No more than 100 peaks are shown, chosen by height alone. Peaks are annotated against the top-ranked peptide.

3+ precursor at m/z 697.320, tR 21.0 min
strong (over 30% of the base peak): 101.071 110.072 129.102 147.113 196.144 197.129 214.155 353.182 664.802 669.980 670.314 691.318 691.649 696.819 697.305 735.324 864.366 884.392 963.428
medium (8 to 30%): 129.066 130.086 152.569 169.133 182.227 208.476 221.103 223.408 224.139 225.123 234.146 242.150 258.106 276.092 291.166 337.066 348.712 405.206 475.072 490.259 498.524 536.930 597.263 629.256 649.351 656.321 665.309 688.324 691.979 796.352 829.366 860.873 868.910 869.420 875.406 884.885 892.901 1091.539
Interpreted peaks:
- 101.071: a1
- 110.072: Imm-H
- 129.102: y1-H2O
- 130.086: y1-NH3
- 147.113: y1
- 214.155: a2
- 224.139: b2-H2O
- 225.123: b2-NH3
- 234.146: y2
- 242.150: b2
- 258.106: internal QE
- 291.166: y3
- 353.182: b3-NH3
- 405.206: y4
- 656.321: y12-CH4SO 2+
- 688.324: y12 2+
- 691.318: prec-H2O 3+
- 691.649: prec-NH3 3+
- 691.979: prec-NH3 3+ M+1
- 735.324: y7
- 796.352: y14 2+
- 860.873: y15 2+
- 864.366: y8
- 963.428: y9
- 1091.539: y10
Candidate: QIQESEHM[Oxidation]KVENSENGSK
Confidence in the match: firm
Mods: oxidation on M8
Bond coverage: 12 of 17
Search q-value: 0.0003
Protein match: Myosin light chain kinase, smooth muscle (MYLK, Q15746)
Residues: 1277-1294
Species: Homo sapiens
Order taken from the database: Q1-I2, S5-E6, H7-M8, N12-E14

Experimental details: In terms of species, the sample is from Homo sapiens. Recorded for this sample: run type: fraction series; material: kidney cortex biopsy, pooled; fraction: gel slice 06. The protease used was trypsin. Instrument of acquisition: Q Exactive HF.